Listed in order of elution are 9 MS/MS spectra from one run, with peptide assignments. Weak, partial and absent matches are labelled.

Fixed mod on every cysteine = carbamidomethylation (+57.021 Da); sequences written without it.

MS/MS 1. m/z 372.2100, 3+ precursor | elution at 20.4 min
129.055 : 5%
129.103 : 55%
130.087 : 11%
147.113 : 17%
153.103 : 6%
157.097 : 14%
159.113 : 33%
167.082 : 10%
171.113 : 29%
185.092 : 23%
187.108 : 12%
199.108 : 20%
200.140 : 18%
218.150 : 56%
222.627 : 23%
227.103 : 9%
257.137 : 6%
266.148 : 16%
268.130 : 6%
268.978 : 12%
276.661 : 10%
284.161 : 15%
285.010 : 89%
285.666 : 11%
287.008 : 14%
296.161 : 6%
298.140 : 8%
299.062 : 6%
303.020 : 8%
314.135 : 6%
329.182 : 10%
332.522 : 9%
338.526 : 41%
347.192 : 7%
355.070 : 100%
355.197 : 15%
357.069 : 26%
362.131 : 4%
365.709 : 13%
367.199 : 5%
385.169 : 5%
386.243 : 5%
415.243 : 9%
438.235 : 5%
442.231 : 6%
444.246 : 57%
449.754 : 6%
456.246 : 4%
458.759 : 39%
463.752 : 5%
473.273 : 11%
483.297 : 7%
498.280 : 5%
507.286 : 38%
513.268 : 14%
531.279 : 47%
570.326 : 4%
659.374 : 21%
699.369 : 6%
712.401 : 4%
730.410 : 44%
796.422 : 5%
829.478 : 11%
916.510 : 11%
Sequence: TPSVAKSPEAK
Match confidence: confident, 99%
Modifications: none
Fragment assignments: 444.246 (y4); 218.150 (y2); 129.103 (y1-H2O); 531.279 (y5); 730.410 (y7); 338.526 (y10+++); 458.759 (y9++); 507.286 (y10++); 159.113 (int. SV-CO); 171.113 (a2); 222.627 (y4++); 185.092 (int. PS); 659.374 (y6); 199.108 (b2); 200.140 (y2-H2O); 147.113 (y1); 355.197 (int. PSVA); 284.161 (b6-NH3++); 513.268 (y5-H2O); 157.097 (int. PS-CO); 365.709 (y7++); 187.108 (int. SV); 916.510 (y9); 130.087 (y1-NH3); 829.478 (y8); 167.082 (int. PS-H2O); 329.182 (y3-H2O); 227.103 (int. PE); 415.243 (y8++); 298.140 (int. PEA); 347.192 (y3); 257.137 (y5-H2O++); 314.135 (int. SPE); 268.130 (b3-H2O); 449.754 (y9-H2O++); 442.231 (int. KSPE); 386.243 (int. SVAK); 367.199 (b4-H2O); 498.280 (y10-H2O++); 438.235 (b5-H2O); 712.401 (y7-H2O); 456.246 (b5); 570.326 (int. PSVAKS)

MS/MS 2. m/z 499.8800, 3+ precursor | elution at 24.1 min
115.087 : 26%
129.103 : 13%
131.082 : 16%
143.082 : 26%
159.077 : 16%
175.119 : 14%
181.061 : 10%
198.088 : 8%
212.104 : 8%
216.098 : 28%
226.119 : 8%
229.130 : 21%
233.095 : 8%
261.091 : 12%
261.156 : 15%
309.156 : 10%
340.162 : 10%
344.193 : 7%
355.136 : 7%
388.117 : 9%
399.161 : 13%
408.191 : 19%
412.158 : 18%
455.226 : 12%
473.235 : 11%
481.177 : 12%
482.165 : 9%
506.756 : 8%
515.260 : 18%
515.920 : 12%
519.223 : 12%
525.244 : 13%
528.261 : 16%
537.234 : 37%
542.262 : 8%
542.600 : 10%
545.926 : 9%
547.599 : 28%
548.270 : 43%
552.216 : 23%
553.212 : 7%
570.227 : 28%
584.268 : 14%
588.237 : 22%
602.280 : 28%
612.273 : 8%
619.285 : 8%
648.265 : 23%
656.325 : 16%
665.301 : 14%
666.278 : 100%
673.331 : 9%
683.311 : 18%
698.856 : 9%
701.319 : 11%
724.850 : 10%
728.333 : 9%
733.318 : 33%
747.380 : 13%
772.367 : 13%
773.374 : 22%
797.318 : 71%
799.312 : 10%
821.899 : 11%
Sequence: ASSGGGGGGLMEEM(ox)NK
Match confidence: probable, 90%
Modifications: oxidation on M14
Fragment assignments: 666.278 (y5); 797.318 (y6); 537.234 (y4); 733.318 (y6-CH4SO); 602.280 (y5-CH4SO); 570.227 (b9-H2O); 648.265 (y5-H2O); 588.237 (b9); 408.191 (y3); 683.311 (b10-H2O); 159.077 (b2); 131.082 (y2++); 261.156 (y2); 399.161 (y6++); 129.103 (y1-H2O); 519.223 (y4-H2O); 701.319 (b10); 473.235 (y4-CH4SO); 673.331 (a10); 344.193 (y3-CH4SO)

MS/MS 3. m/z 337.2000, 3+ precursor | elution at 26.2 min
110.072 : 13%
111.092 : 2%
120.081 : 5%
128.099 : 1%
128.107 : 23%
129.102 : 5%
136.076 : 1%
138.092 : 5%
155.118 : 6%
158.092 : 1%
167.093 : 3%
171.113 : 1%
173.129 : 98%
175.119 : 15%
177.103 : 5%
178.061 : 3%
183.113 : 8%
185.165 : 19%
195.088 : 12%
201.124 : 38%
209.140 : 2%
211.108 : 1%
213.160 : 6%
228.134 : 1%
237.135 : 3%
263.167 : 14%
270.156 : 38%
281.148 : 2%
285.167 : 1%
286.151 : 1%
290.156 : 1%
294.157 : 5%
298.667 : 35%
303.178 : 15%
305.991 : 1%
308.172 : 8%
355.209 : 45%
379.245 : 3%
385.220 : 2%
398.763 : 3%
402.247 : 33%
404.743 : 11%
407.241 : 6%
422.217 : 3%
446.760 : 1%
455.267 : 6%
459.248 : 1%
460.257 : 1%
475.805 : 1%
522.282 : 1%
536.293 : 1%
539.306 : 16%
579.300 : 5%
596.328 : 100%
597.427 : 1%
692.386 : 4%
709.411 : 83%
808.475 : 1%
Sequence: VTVLGHVQR selected as M+1
Match confidence: probable, 85%
Modifications: none
Fragment assignments: 596.328 (y5); 173.129 (a2); 709.411 (y6); 355.209 (y6++); 270.156 (y4++); 201.124 (b2); 298.667 (y5++); 402.247 (y3); 185.165 (int. VL-CO); 539.306 (y4); 175.119 (y1); 303.178 (y2); 110.072 (imm H); 195.088 (int. GH); 404.743 (y7++); 183.113 (b2-H2O); 308.172 (int. LGH); 407.241 (int. VLGH); 455.267 (y8++); 213.160 (int. VL); 579.300 (y5-NH3); 294.157 (int. GHV); 692.386 (y6-NH3); 167.093 (int. GH-CO); 237.135 (int. HV); 422.217 (int. GHVQ); 209.140 (int. HV-CO); 385.220 (y3-NH3); 808.475 (y7); 171.113 (int. LG); 158.092 (y1-NH3); 290.156 (y5-NH3++); 286.151 (y2-NH3); 285.167 (y2-H2O); 522.282 (y4-NH3); 228.134 (int. VQ)

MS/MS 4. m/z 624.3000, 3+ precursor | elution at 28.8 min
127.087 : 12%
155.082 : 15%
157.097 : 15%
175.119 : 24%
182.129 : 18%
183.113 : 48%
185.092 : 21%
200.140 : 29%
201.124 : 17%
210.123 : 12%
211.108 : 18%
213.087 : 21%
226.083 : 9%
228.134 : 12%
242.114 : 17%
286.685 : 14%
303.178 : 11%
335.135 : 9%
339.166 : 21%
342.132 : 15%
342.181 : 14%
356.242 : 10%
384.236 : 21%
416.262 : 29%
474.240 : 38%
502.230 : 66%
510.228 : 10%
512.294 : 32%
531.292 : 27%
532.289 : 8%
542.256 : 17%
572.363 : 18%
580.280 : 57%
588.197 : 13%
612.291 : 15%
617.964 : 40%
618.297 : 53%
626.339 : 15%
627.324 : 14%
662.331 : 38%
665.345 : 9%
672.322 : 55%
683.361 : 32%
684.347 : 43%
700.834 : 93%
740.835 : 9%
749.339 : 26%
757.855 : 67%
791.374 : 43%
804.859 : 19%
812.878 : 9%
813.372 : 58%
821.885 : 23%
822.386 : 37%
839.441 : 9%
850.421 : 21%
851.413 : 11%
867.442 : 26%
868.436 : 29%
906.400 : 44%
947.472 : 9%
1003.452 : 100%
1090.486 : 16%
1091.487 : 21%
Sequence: QVQNGPSPDEMDIQRR selected as M+1
Match confidence: likely, 75%
Not ruled out: QVQ(deam)NGPSPDEMDIQRR (unlikely, 10%)
Fragment assignments (first sequence): 700.834 (y12++); 757.855 (y13++); 813.372 (y14-NH3++); 580.280 (y9++); 672.322 (y11++); 618.297 (parent-NH3+++); 906.400 (b9-NH3); 791.374 (b8-NH3); 617.964 (parent-H2O+++); 474.240 (y7++); 822.386 (y14++ M+1); 200.140 (a2); 749.339 (y13-NH3++); 175.119 (y1); 821.885 (y14++); 213.087 (int. PD); 185.092 (int. PS); 339.166 (b3-NH3); 572.363 (y4); 211.108 (b2-NH3); 242.114 (int. GPS); 157.097 (int. PS-CO); 342.132 (int. PDE); 155.082 (int. GP); 286.685 (y4++); 588.197 (int. PDEMD); 228.134 (b2); 127.087 (int. GP-CO); 210.123 (b2-H2O); 510.228 (b5-NH3); 947.472 (y7); 812.878 (y14-H2O++)

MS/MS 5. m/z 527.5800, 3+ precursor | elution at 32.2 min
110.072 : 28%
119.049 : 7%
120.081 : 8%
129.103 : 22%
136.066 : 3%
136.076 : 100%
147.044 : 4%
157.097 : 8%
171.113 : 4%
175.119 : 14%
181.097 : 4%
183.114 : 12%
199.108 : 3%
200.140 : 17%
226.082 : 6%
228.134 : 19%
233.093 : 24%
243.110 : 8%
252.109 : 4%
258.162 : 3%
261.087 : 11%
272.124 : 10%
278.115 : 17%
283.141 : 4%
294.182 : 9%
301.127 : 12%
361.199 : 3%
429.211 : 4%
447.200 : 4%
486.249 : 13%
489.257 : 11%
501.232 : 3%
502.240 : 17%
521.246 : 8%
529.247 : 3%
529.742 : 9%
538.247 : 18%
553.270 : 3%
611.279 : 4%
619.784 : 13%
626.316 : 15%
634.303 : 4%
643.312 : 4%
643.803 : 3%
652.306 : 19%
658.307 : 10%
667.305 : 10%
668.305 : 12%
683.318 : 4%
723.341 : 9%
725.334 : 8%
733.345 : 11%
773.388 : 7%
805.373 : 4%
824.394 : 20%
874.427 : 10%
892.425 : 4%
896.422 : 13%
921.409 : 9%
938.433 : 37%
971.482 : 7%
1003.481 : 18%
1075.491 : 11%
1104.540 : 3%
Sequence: YNQATQ(deam)TFHQWR
Match confidence: confident, 98%
Modifications: deamidation on Q6
Fragment assignments: 136.076 (imm Y); 110.072 (imm H); 652.306 (y10++); 1003.481 (y7); 278.115 (b2); 502.240 (y7++); 626.316 (y4); 175.119 (y1); 261.087 (b2-NH3); 489.257 (y3); 874.427 (y6); 120.081 (imm F); 243.110 (int. NQ); 773.388 (y5); 429.211 (y6-NH3++); 643.312 (y10-H2O++); 1104.540 (y8); 643.803 (y10-NH3++); 361.199 (y2)

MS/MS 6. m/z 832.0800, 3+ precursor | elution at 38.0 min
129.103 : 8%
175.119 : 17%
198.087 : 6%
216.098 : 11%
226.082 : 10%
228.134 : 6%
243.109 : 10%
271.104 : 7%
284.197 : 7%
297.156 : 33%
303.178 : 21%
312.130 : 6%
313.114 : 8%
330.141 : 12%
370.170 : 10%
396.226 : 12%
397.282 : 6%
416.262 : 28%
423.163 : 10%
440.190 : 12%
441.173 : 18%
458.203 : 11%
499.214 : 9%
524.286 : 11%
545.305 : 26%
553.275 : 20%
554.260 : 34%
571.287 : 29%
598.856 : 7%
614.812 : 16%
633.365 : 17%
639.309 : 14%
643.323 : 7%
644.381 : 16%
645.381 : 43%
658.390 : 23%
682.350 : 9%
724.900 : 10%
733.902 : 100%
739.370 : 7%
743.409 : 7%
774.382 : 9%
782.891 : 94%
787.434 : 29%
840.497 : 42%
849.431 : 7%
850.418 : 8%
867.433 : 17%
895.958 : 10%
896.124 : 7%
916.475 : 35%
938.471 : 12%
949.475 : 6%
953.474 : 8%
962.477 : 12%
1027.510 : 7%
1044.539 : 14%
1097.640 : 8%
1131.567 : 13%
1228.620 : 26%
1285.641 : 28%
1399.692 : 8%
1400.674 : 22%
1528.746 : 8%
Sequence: QNSQLPAQVQN(deam)GPSQEELEIQR
Match confidence: probable, 95%
Modifications: deamidation on N11
Fragment assignments: 916.475 (y7); 554.260 (b5-NH3); 297.156 (int. PAQ); 571.287 (b5); 787.434 (y6); 1285.641 (y11); 416.262 (y3); 1228.620 (y10); 545.305 (y4); 658.390 (y5); 1400.674 (y12); 303.178 (y2); 553.275 (b5-H2O); 441.173 (b4-NH3); 175.119 (y1); 867.433 (b8); 614.812 (y10++); 639.309 (int. PAQVQN(deam)); 1044.539 (y8); 1131.567 (y9); 962.477 (y17++); 330.141 (b3); 440.190 (b4-H2O); 396.226 (int. PAQV); 524.286 (int. PAQVQ); 216.098 (int. SQ); 458.203 (b4); 243.109 (b2); 370.170 (int. GPSQ); 226.082 (b2-NH3); 953.474 (y17-H2O++); 313.114 (b3-NH3); 1027.510 (y8-NH3); 643.323 (y11++); 739.370 (b7); 849.431 (b8-H2O); 949.475 (b9-NH3); 312.130 (b3-H2O); 198.087 (int. SQ-H2O); 228.134 (int. QV)

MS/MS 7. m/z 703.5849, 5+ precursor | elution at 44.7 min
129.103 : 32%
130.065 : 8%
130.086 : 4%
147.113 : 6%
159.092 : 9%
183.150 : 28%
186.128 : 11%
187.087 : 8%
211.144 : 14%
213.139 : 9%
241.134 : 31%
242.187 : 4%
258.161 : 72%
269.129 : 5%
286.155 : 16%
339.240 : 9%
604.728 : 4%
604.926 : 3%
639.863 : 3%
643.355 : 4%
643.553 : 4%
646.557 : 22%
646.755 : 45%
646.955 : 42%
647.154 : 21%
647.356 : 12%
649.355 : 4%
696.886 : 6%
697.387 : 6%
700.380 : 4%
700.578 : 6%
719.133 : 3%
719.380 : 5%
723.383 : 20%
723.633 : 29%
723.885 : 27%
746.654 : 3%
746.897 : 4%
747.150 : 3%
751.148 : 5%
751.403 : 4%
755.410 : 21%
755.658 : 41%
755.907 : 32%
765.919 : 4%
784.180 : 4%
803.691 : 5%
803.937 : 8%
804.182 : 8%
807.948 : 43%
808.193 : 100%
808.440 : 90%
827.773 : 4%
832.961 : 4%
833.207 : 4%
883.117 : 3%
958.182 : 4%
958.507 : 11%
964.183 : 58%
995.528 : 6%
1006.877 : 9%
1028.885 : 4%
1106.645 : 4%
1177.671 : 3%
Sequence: WVPIKPGQQGFSRINIYHNTASNTFRVVGVK
Match confidence: probable, 90%
Modifications: none
Fragment assignments: 808.440 (y21+++); 258.161 (a2); 964.183 (y26+++); 646.755 (y29^5 M+1); 646.955 (y29^5 M+2); 129.103 (y1-H2O); 646.557 (y29^5); 647.154 (y29^5 M+3); 286.155 (b2); 159.092 (imm W); 339.240 (int. PIK); 1006.877 (y27+++); 697.387 (y13++ M+1); 147.113 (y1); 696.886 (y13++); 1106.645 (y10); 130.086 (y1-NH3); 639.863 (y12++); 1177.671 (y11)

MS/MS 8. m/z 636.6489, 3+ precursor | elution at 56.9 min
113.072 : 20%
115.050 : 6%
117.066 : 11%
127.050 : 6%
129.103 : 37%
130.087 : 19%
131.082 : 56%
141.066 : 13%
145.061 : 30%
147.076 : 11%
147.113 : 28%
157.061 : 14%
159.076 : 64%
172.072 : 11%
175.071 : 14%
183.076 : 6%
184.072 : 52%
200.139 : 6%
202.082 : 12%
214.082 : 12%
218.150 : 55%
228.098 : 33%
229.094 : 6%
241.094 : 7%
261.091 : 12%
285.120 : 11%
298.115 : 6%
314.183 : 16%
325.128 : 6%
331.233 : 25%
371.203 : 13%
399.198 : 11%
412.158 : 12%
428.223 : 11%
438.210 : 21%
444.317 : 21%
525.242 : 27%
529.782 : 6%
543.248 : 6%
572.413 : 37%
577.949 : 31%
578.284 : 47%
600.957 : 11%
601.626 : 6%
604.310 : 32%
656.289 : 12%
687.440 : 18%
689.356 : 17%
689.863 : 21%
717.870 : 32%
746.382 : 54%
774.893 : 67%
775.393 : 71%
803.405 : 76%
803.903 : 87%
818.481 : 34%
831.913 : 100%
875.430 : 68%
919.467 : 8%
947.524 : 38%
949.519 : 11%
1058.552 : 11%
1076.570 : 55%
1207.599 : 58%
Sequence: ASSGGGGGGLMEEMN(deam)KLLAK
Match confidence: confident, 99%
Modifications: deamidation on N15
Fragment assignments: 831.913 (y17++); 803.903 (y16++ M+1); 803.405 (y16++); 775.393 (y15++ M+1); 875.430 (y18++); 774.893 (y15++); 159.076 (b2); 1207.599 (y10); 131.082 (a2); 218.150 (y2); 1076.570 (y9); 746.382 (y14++); 184.072 (int. SGG-H2O); 947.524 (y8); 129.103 (y1-H2O); 572.413 (y5); 818.481 (y7); 228.098 (b3-H2O); 717.870 (y13++); 604.310 (y10++); 145.061 (int. SG); 147.113 (y1); 331.233 (y3); 689.863 (y12++ M+1); 444.317 (y4); 130.087 (y1-NH3); 687.440 (y6); 689.356 (y12++); 157.061 (int. SS-H2O); 175.071 (int. SS); 141.066 (b2-H2O); 202.082 (int. SGG); 261.091 (int. ME); 147.076 (int. SS-CO); 1058.552 (y9-H2O); 117.066 (int. SG-CO); 172.072 (int. GGG); 285.120 (b4-H2O); 529.782 (y9-H2O++); 115.050 (int. GG); 127.050 (int. SG-H2O); 229.094 (int. GGGG); 200.139 (y2-H2O)

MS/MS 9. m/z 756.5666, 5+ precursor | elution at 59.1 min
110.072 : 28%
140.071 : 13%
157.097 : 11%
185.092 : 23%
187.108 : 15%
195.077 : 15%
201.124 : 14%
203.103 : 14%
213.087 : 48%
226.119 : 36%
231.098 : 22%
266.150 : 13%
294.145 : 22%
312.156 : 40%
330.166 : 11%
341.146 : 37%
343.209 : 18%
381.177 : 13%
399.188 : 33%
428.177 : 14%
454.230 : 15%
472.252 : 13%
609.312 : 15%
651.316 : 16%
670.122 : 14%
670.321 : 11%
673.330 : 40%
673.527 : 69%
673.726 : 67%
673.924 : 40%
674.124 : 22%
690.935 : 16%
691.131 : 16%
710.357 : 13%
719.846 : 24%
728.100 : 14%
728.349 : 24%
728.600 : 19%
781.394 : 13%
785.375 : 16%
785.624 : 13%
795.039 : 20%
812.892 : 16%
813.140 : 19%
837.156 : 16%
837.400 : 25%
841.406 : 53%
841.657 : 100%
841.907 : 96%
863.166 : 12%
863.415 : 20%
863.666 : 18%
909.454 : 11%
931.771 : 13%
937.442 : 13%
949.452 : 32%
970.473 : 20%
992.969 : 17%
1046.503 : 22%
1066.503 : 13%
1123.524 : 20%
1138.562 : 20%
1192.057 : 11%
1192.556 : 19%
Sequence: ETVSPQDIVQDAIHNFSPAYQHYTQQATHEAPR
Match confidence: confident, 99%
Modifications: none
Fragment assignments: 213.087 (b2-H2O); 312.156 (b3-H2O); 341.146 (int. PQD); 399.188 (b4-H2O); 949.452 (y16++); 110.072 (imm H); 719.846 (y12++); 1046.503 (y27+++); 231.098 (b2); 795.039 (y20+++); 970.473 (y25+++); 1138.562 (y10); 1123.524 (y19++); 1192.556 (y20++ M+1); 343.209 (y3); 992.969 (y17++); 651.316 (y11++); 454.230 (int. PQDI); 609.312 (y5); 428.177 (int. SPQD); 203.103 (a2); 937.442 (y24+++); 781.394 (y7); 1066.503 (y18++); 472.252 (y4); 710.357 (y6); 909.454 (y8); 1192.057 (y20++); 330.166 (b3)

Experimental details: Species of origin: Homo sapiens. The peptides result from digestion with trypsin. The fragmentation method was HCD.